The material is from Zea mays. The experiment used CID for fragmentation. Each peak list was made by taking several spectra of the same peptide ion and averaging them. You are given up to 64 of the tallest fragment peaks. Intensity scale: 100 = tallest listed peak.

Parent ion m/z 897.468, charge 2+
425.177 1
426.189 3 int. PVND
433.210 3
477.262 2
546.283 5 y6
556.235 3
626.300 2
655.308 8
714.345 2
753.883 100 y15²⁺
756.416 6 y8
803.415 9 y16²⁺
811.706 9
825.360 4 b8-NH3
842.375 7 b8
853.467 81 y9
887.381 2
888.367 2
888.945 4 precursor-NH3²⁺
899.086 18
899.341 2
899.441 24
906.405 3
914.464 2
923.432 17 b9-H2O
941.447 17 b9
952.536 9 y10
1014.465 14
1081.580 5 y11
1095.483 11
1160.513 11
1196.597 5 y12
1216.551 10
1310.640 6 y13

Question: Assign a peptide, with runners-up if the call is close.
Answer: TSVPVNDEVPPLLDGGGK
Reliability: 99%

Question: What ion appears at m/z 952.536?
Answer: The ion y10 accounts for m/z 952.536: the last 10 residues (VPPLLDGGGK), charge 1+.

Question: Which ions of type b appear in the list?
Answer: b8 and b9.